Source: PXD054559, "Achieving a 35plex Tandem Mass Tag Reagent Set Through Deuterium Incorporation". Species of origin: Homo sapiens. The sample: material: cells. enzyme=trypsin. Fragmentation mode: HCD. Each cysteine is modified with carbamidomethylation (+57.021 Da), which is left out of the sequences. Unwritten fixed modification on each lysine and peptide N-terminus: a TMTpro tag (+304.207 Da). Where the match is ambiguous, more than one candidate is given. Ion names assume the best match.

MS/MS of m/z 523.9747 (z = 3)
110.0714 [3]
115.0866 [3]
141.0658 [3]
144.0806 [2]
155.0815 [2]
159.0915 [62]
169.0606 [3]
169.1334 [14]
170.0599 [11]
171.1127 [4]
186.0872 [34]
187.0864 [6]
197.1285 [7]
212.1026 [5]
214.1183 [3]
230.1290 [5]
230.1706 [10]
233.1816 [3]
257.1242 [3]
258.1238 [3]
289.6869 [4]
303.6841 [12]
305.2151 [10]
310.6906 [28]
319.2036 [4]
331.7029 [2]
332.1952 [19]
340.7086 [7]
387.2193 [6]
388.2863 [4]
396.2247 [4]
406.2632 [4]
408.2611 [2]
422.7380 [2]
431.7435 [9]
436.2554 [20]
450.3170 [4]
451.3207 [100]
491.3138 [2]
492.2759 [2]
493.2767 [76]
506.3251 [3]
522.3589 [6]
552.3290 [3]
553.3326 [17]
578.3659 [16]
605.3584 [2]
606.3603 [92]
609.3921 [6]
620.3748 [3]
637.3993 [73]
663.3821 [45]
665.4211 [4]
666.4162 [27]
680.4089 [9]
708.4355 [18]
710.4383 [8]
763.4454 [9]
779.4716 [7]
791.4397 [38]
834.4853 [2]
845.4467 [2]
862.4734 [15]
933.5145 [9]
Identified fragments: 451.32 [y1] | 637.40 [y2] | 319.20 [y2^2+] | 708.44 [y3] | 779.47 [y4] | 436.26 [b1] | 493.28 [b2] | 606.36 [b3] | 663.38 [b4] | 791.44 [b5] | 862.47 [b6] | 933.51 [b7] | 620.37 [y2-NH3] | 310.69 [y2-NH3^2+] | 845.45 [b6-NH3] | 408.26 [a1] | 578.37 [a3] | 763.45 [a5] | 834.49 [a6] | 171.11 [int(GL)] | 186.09 [int(GQ)] | 230.13 [int(AW-CO)] | 257.12 [int(GQA)] | 258.12 [int(AW)] | 159.09 [immonium W] | 305.22 [cleaved tag]
Suggested sequence: MGLGQAAWK
How sure: 99%
PTMs: only the fixed ones | Elemental formula: C59[13C]14H118N14[15N]4O17S | Monoisotopic mass: 1568.8994 Da | Precursor mass error: +1.8 ppm | Explained intensity: 74% | Organism: Homo sapiens | Measured neutral mass: 1568.902 Da | Residues the ladder does not order: none